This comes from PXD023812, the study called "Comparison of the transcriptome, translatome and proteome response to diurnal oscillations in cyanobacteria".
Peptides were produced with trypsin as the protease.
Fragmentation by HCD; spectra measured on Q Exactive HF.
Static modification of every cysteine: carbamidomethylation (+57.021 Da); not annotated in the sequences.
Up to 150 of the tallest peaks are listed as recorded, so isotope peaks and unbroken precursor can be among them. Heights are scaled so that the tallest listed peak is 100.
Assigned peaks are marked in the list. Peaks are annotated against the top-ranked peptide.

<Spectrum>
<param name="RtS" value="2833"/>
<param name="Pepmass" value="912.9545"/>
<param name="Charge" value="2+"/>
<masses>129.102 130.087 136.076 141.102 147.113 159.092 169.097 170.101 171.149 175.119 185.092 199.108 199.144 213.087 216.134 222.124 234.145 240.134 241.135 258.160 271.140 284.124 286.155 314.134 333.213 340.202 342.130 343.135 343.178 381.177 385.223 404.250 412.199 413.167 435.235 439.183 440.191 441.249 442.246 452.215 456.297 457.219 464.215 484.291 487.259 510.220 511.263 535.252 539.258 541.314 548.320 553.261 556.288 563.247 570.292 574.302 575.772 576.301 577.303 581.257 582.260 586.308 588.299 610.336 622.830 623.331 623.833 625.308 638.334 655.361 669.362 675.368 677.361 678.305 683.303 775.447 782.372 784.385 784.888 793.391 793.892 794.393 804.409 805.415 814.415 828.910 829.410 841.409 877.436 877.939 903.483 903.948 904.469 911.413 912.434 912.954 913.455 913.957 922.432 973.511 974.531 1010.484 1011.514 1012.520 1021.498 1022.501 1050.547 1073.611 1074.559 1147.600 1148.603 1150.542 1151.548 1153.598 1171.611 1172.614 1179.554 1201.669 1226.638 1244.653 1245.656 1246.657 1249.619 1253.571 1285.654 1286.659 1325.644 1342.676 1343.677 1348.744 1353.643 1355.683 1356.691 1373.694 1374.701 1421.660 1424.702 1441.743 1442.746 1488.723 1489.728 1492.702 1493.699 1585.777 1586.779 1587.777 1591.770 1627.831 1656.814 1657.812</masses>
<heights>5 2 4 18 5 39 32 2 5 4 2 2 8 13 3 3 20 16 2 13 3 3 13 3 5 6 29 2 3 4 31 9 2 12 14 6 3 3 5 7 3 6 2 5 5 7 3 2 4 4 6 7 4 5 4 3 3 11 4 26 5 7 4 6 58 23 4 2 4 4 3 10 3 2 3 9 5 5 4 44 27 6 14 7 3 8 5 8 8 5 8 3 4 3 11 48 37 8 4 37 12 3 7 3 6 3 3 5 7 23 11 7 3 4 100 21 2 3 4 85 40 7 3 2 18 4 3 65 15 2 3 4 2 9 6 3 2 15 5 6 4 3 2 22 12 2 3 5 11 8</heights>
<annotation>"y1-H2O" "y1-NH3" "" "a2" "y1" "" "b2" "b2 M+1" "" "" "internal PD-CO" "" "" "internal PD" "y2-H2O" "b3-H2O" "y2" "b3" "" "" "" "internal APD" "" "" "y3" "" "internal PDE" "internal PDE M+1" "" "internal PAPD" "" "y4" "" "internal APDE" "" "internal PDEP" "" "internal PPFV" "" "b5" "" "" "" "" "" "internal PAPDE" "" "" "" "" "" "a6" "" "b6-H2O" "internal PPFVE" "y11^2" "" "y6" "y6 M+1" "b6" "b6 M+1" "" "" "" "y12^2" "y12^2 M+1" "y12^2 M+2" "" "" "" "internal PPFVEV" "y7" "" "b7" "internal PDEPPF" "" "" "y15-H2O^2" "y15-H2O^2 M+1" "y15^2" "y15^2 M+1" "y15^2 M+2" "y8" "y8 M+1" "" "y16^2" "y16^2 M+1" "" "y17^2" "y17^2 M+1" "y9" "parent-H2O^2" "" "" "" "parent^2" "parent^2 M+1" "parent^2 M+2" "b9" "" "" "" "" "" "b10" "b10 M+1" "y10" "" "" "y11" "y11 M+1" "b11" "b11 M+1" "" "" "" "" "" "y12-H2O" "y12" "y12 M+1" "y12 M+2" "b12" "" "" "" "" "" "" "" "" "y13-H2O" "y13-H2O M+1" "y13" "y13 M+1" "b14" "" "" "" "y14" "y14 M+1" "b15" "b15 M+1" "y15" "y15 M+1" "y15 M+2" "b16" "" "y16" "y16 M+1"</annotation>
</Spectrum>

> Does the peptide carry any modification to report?
Modifications to report: none.

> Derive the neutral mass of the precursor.
Computed: 1823.894 Da. Method: (m/z − 1.00728) × 2.

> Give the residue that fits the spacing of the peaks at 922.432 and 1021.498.
A difference of 99.066 is observed; it matches valine (V), residue mass 99.068.

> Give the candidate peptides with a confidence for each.
APAPDEPPFVEVGDAVSK
Assignment confidence: 99%
Probable co-eluting peptide: VVWVGNPTPAQELPYR/2 at m/z 913.48, with 175.119 -> y1; 199.144 -> b2; 385.223 -> b3; 435.235 -> y3; 484.291 -> b4; 541.314 -> b5; 548.320 -> y4; 655.361 -> b6; 677.361 -> y5; 973.511 -> y8; 1074.559 -> y9; 1171.611 -> y10; 1285.654 -> y11; 1342.676 -> y12; 1441.743 -> y13; 1627.831 -> y14